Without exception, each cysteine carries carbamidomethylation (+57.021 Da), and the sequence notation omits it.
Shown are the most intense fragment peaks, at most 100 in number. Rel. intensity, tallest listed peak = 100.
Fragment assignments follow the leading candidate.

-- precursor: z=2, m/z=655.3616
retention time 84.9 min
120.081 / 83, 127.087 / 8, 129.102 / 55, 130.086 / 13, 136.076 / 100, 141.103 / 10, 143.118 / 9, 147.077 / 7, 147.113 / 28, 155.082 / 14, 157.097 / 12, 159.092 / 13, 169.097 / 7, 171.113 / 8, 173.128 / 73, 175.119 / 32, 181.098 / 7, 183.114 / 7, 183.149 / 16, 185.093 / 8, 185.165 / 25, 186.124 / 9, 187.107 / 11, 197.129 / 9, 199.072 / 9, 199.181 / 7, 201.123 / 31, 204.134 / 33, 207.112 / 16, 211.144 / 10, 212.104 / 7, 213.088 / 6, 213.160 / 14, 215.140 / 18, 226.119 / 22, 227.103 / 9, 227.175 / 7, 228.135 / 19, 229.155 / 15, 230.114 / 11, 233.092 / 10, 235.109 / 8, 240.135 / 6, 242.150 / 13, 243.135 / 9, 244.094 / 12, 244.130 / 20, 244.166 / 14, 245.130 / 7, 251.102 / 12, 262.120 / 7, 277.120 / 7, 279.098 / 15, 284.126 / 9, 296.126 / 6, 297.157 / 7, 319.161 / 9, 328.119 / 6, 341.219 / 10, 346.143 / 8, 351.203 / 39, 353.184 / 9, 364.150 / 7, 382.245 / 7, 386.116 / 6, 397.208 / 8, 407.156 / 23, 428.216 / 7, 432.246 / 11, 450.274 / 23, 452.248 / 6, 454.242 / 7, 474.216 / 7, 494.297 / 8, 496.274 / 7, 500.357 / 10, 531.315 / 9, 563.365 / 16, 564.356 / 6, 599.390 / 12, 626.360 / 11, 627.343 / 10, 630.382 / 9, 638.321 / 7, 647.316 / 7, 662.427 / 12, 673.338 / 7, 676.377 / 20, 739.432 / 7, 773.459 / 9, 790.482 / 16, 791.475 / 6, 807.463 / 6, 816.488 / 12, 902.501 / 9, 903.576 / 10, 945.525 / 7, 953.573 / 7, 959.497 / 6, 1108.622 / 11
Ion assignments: 147.113 is y1 | 204.134 is y2 | 351.203 is y3 | 450.274 is y4 | 662.427 is y6 | 790.482 is y7 | 903.576 is y8 | 279.098 is b2 | 407.156 is b3 | 129.102 is y1-H2O | 130.086 is y1-NH3 | 186.124 is y2-H2O | 187.107 is y2-NH3 | 773.459 is y7-NH3 | 251.102 is a2 | 341.219 is int. LQV | 120.081 is imm(F) | 136.076 is imm(Y)
Potential peptides:
1. YDQLQVIVFGK: very strong, 99%
Mods: none
Molecular formula: C62H96N14O17
Precursor error: +0.7 ppm
Matched intensity: 36%

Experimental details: Sampled organism(s): Sporothrix sp. Proteins were proteolysed with trypsin. Instrument: Orbitrap Exploris 480 (fragmentation by HCD).